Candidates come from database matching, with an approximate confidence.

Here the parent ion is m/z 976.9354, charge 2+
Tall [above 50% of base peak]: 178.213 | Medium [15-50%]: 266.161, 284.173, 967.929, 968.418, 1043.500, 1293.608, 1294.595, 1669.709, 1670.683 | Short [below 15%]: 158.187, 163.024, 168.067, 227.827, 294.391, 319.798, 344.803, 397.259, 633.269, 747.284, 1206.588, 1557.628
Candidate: SSSSSSHSYSSQTNEIHK, 90%
Formula: C78H121N25O34
Precursor error: +2.8 ppm
Matched intensity: 49%
Bonds covered: 5 of 17
Neutral mass: 1951.856 Da
Residues whose order the peaks leave open: S1-H7, S10-E15, H17-K18
Matched peaks:
266.161	y2-H2O
284.173	y2
397.259	y3
747.284	b8
967.929	p-H2O^2+
968.418	p-NH3^2+
1043.500	y9
1206.588	y10
1293.608	y11
1669.709	b16

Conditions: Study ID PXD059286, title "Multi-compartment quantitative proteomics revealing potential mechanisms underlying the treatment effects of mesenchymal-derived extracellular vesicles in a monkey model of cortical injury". The sample analysed here came from Macaca mulatta. Conditions of this sample: material: depleted plasma; health: cortical injury of primary motor cortex; time: 14 days after injury (before second infusion). Proteolysis: trypsin. Fragmentation was carried out by HCD, with Orbitrap Fusion Lumos as the instrument.